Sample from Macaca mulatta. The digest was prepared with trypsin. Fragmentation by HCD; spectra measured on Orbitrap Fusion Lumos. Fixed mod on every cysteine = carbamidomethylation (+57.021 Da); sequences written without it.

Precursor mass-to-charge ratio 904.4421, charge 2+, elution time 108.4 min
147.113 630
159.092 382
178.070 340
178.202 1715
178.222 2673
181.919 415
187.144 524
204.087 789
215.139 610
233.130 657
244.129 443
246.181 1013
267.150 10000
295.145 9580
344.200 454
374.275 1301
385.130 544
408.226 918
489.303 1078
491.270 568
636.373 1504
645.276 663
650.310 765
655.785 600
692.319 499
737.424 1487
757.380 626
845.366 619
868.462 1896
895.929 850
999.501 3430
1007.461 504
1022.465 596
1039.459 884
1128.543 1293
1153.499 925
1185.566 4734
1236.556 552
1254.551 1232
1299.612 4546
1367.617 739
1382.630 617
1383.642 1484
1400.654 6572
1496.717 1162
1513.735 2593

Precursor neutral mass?
Taking the proton mass 1.00728 off the m/z and then multiplying by 2 gives 1806.870 Da.

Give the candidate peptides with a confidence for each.
FFLTNGEMMTFDKVK, probability 99%

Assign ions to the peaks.
267.150 (a2), 295.145 (b2), 1400.654 (y12), 1185.566 (y10), 1299.612 (y11), 999.501 (y8), 1513.735 (y13), 868.462 (y7), 636.373 (y5), 737.424 (y6), 1383.642 (y12-NH3), 374.275 (y3), 1128.543 (y9), 1496.717 (y13-NH3), 489.303 (y4), 246.181 (y2), 408.226 (b3), 895.929 (precursor-NH3^2), 650.310 (y11^2), 147.113 (y1), 757.380 (y13^2), 1382.630 (y12-H2O), 215.139 (internal LT), 491.270 (b4-H2O), 187.144 (internal LT-CO), 692.319 (y12-NH3^2), 244.129 (internal DK)

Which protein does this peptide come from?
Mannose-binding protein C (MBL2, A0A1D5R122), residues 145 to 159; it is shared, with other genes numbering 2.

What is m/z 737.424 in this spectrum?
The peak at m/z 737.424 is assigned to y6, which represents the last 6 residues (TFDKVK), charge 1+.